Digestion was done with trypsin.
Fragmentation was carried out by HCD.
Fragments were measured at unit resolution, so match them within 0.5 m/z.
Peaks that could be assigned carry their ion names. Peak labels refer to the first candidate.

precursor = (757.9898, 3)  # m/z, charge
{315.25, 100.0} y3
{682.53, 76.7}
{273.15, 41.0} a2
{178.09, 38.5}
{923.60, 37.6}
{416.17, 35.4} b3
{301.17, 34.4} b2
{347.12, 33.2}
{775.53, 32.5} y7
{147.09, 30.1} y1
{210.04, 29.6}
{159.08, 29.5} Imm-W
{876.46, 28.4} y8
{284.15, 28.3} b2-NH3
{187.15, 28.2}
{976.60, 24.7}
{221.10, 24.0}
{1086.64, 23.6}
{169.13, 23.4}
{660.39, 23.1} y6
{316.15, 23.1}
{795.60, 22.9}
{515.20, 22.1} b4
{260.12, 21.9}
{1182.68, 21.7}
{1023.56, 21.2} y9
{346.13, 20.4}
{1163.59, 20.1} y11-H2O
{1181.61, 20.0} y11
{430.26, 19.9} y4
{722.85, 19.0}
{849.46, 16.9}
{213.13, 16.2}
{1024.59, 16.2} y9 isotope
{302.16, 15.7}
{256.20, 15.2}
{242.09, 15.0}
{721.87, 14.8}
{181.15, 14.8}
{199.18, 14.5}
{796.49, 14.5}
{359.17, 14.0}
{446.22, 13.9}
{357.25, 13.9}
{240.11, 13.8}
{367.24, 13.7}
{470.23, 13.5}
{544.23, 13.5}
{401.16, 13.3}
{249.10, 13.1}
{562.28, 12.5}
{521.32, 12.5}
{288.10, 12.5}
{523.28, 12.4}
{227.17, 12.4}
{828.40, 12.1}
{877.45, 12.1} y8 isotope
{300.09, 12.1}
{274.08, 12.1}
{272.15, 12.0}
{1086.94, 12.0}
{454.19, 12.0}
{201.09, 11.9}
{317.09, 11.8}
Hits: {"NWDVC[+57.0215]ADMVGTFTDTEDPAK": "very strong, 99%"}
Monoisotopic mass: 2270.9460 Da; Mass error: +0.7 ppm; Cleavage: one end was not made by the enzyme; Stretches of unproven order: N1-W2, C5-V9, G10-T11, T15-E16, P18-A19